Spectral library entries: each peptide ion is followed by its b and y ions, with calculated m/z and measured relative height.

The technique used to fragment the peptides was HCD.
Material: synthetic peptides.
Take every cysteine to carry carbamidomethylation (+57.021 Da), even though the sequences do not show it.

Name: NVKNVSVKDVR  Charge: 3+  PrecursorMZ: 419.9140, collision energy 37
175.119	43	y1
195.111	2	y3++
214.119	9	b2
259.158	4	y4++
274.187	100	y2
342.214	9	b3
352.208	15	y6++
389.214	35	y3
401.743	2	y7++
456.257	6	b4
458.764	5	y8++
517.309	35	y4
522.812	20	y9++
555.325	4	b5
572.346	2	y10++
616.378	19	y5
642.357	3	b6
703.410	48	y6
802.478	21	y7
916.521	23	y8

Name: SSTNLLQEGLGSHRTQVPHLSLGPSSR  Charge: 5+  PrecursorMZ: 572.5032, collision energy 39
175.071	23	b2
175.119	90	y1
223.622	7	y4++
252.132	4	y5++
262.151	6	y2
349.183	9	y3
390.162	16	b4
446.236	28	y4
477.262	19	y9++
503.246	90	b5
503.257	90	y5
525.788	25	y10++
575.322	5	y11++
605.991	12	y17+++
616.330	38	b6
616.341	38	y6
643.685	4	y18+++
662.692	12	y19+++
703.373	100	y7
705.707	7	y20+++
719.378	6	b20+++
748.389	7	b21+++
748.393	7	y21+++
816.457	59	y8
836.456	7	y15++
908.482	20	y17++
953.516	20	y9
993.535	12	y19++
1050.569	29	y10

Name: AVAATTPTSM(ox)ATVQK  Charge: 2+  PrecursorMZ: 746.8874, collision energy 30
147.113	13	y1
171.113	28	b2
242.150	44	b3
275.171	9	y2
313.187	21	b4
374.240	6	y3
414.235	5	b5
489.750	28	y9++
540.274	8	y10++
780.392	6	y7
978.492	100	y9
1079.540	24	y10
1180.588	24	y11
1322.662	6	y13

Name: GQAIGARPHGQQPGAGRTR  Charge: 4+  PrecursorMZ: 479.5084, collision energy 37
175.119	8	y1
186.087	65	b2
257.124	25	b3
276.167	3	y2
280.667	1	y5++
309.178	1	y6++
324.177	1	y9+++
327.688	1	b7++
357.704	34	y7++
388.871	3	y11+++
421.222	5	y12+++
421.733	4	y8++
427.230	1	b5
444.744	8	b9++
473.254	10	b10++
473.255	10	y13+++
485.762	2	y9++
489.289	3	y4
496.935	7	y14+++
498.267	1	b6
514.273	18	y10++
515.942	100	y15+++
553.636	59	y16+++
560.326	3	y5
577.315	78	y17+++
580.972	1	b18+++
582.803	5	y11++
617.348	7	y6
631.329	29	y12++
654.368	5	b7
678.350	2	b14++
714.401	32	y7
773.409	9	y15++
842.459	2	y8
888.480	5	b9
945.501	2	b10
1027.539	1	y10

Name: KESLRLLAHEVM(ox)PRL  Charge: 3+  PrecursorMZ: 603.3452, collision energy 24
132.102	44	y1
258.145	9	b2
385.256	11	y3
449.234	40	y7++
456.287	22	b8++
484.753	23	y8++
524.817	100	b9++
532.291	17	y4
589.338	98	b10++
631.360	53	y5
638.872	22	b11++
712.390	12	b12++
760.402	52	y6
775.945	56	y13++
840.467	87	y14++
911.567	26	b8

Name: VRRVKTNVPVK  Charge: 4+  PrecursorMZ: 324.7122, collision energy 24
147.113	28	y1
172.121	18	y3++
206.643	1	b3++
221.655	1	y4++
246.181	17	y2
285.515	1	b7+++
318.538	8	b8+++
343.234	79	y3
350.889	12	b9+++
370.748	4	b6++
383.912	2	b10+++
427.770	100	b7++
442.302	2	y4
477.304	32	b8++
525.830	1	b9++

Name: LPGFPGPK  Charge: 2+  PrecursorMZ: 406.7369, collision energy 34
147.113	11	y1
211.144	10	b2
244.166	15	y2
268.166	3	b3
301.187	7	y3
350.195	100	y7++
398.240	62	y4
545.308	11	y5
602.330	56	y6
666.361	5	b7
699.382	30	y7

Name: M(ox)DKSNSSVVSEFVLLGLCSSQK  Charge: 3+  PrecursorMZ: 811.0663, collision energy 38
147.113	34	y1
275.171	15	y2
362.203	19	y3
391.165	8	b3
433.190	19	b8++
449.235	25	y4
482.724	19	b9++
590.761	11	b11++
592.240	9	b5
609.266	33	y5
722.350	19	y6
766.304	21	b7
779.372	100	y7
865.372	55	b8
892.456	43	y8
964.440	18	b9
1005.540	21	y9
1104.608	10	y10
1180.515	11	b11

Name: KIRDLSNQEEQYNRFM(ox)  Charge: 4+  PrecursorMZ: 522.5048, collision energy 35
166.053	100	y1
235.115	2	y3++
242.186	15	b2
257.161	3	b4++
292.136	5	y4++
313.122	13	y2
313.703	2	b5++
357.219	20	b6++
373.668	4	y5++
398.287	3	b3
414.240	24	b7++
469.223	16	y3
478.270	42	b8++
502.251	10	b12+++
513.314	9	b4
540.266	3	b13+++
542.791	41	b9++
583.266	62	y4
607.312	41	b10++
626.398	5	b5
671.341	18	b11++
746.329	44	y5
827.473	11	b7
874.388	9	y6
955.532	5	b8

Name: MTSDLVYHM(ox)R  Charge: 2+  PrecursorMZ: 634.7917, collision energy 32
175.119	26	y1
233.095	59	b2
322.154	20	y2
361.176	4	y5++
417.718	6	y6++
435.154	37	b4
459.213	38	y3
475.232	4	y7++
518.748	26	y8++
548.238	13	b5
569.271	25	y9++
622.277	100	y4
721.345	67	y5
834.429	30	y6
949.456	17	y7
1036.488	56	y8
1137.536	18	y9

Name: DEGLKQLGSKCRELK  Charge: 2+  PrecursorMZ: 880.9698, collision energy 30
147.113	20	y1
302.098	66	b3
415.182	26	b4
671.336	27	b6
673.882	33	y11++
705.371	29	y5
758.935	41	y13++
807.917	60	b14++
823.456	100	y14++
977.520	44	y8
1090.604	41	y9
1218.662	42	y10

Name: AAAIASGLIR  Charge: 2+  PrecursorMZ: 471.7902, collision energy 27
143.081	20	b2
175.119	4	y1
214.119	40	b3
288.203	1	y2
308.692	1	y6++
327.203	13	b4
365.235	3	y7++
398.240	5	b5
400.753	2	y8++
401.287	1	y3
436.272	1	y9++
458.309	18	y4
485.272	1	b6
545.341	50	y5
616.378	100	y6
729.462	25	y7
800.499	23	y8
871.536	1	y9

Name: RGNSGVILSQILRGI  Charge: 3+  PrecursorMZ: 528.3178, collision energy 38
132.102	4	y1
189.123	4	y2
236.617	2	b5++
286.151	2	b6++
342.693	4	b7++
345.224	15	y3
399.235	3	b8++
415.205	2	b4
442.751	1	b9++
458.309	35	y4
472.226	28	b5
571.295	100	b6
571.393	35	y5
684.379	71	b7
697.915	4	b13++
699.451	25	y6
726.426	2	b14++
786.483	67	y7
797.463	13	b8
884.495	2	b9
899.567	27	y8
1012.553	5	b10